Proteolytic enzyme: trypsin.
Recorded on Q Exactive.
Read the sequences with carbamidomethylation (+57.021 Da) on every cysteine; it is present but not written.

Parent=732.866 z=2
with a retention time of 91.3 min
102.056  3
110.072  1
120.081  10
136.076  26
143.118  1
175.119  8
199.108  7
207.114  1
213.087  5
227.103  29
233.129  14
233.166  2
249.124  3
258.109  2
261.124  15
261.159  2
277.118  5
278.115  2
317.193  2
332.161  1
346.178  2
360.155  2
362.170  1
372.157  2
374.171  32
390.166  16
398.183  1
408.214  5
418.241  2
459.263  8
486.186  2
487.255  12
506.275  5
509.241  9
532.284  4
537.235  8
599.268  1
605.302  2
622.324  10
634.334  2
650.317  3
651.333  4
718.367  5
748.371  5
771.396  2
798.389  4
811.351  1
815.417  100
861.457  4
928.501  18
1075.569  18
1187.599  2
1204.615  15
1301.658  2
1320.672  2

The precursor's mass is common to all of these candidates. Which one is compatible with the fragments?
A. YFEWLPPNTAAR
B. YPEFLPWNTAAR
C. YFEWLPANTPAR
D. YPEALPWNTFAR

Which one? B, YPEFLPWNTAAR. Matched b and y ions per candidate: 6 for A, 16 for B, 3 for C and 7 for D.

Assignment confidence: 0.99
Annotation: 175.119 [y_1 +R], 317.193 [y_3 +AA], 418.241 [y_4 +T], 532.284 [y_5 +N], 718.367 [y_6 +W], 815.417 [y_7 +P], 408.214 [y_7^2+], 928.501 [y_8 +L], 1075.569 [y_9 +F], 1204.615 [y_10 +E], 1301.658 [y_11 +P], 651.333 [y_11^2+], 261.124 [b_2 +YP], 390.166 [b_3 +E], 537.235 [b_4 +F], 650.317 [b_5 +L], 798.389 [y_7-17], 372.157 [b_3-18], 233.129 [a_2], 362.170 [a_3], 509.241 [a_4], 622.324 [a_5], 199.108 [internal PE-28], 227.103 [internal PE], 233.166 [internal FL-28], 249.124 [internal EF-28], 261.159 [internal FL], 277.118 [internal EF], 374.171 [internal PEF], 398.183 [internal PWN], 487.255 [internal PEFL], 102.056 [imm. E], 120.081 [imm. F], 136.076 [imm. Y]
Likely interfering peptide: YNPDGSEIPDFVLNQPAYR (3+), giving 278.115 [b_2], 506.275 [y_4], 634.334 [y_5], 748.371 [y_6], 861.457 [y_7]